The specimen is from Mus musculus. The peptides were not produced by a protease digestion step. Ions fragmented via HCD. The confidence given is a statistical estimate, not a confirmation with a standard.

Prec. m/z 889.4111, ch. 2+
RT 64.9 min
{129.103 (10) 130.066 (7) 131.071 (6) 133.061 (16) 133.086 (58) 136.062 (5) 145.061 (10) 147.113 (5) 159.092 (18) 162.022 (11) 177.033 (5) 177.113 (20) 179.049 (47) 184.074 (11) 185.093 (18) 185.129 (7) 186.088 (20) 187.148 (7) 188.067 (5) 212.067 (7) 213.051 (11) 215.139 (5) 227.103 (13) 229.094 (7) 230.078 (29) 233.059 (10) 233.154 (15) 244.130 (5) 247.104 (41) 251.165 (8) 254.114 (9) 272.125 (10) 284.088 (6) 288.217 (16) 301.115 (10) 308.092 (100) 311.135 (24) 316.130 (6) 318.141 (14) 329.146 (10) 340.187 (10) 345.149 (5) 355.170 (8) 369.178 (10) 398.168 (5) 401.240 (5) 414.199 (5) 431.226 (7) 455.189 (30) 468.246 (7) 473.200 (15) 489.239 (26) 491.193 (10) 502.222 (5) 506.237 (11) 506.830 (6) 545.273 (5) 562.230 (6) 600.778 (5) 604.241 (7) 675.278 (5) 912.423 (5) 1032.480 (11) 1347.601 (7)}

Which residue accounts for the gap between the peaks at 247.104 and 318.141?
The residue matching the gap of 71.037 is alanine (A), residue mass 71.037.

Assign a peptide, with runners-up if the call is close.
[Acetyl]-AASGSGMAQKTWELANN (0.99)

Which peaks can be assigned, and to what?
133.06,y1
247.10,y2
318.14,y3
431.23,y4
185.09,b2
272.13,b3
329.15,b4
473.20,b6
604.24,b7
675.28,b8
1032.48,b11
1347.60,b13
229.09,y2-H2O
230.08,y2-NH3
301.12,y3-NH3
414.20,y4-NH3
254.11,b3-H2O
311.14,b4-H2O
398.17,b5-H2O
455.19,b6-H2O
600.78,b12-H2O++
244.13,a3
545.27,internal KTWE
159.09,imm(W)

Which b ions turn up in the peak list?
b2, b3, b4, b6, b7, b8, b11 and b13.

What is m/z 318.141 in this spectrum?
Ion y3 is the peak at m/z 318.141: the last 3 residues (ANN), charge 1+.